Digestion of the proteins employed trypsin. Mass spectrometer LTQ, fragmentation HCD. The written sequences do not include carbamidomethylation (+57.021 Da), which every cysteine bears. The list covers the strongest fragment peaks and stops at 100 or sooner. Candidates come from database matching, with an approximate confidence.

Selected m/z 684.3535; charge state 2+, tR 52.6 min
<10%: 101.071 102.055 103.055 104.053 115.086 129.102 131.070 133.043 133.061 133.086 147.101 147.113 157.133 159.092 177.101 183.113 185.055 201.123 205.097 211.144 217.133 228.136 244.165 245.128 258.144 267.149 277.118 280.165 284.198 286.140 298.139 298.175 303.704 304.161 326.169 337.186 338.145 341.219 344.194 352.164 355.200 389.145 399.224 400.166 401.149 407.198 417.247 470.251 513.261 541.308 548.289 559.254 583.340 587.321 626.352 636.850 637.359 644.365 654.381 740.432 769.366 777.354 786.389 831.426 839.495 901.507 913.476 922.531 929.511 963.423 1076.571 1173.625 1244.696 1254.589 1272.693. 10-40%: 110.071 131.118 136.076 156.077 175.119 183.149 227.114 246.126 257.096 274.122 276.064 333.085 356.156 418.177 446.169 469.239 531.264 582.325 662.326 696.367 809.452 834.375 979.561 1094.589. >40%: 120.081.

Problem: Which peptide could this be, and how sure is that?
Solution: ICDGILNLLEAH
Estimated confidence: very strong

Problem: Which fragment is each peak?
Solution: immonium E at 102.055, immonium H at 110.071, immonium C(cam) at 133.043, y1 at 156.077, y2 at 227.114, a2 at 246.126, b2 at 274.122, internal GIL at 284.198, internal DGI at 286.140, internal CDG at 333.085, y3-H2O at 338.145, internal ILN at 341.219, y3 at 356.156, b3 at 389.145, internal DGIL at 399.224, a4 at 418.177, b4 at 446.169, y4 at 469.239, b5 at 559.254, y5 at 582.325, y6 at 696.367, b7 at 786.389, y7 at 809.452, y8 at 922.531, y9 at 979.561, y10-H2O at 1076.571, y10 at 1094.589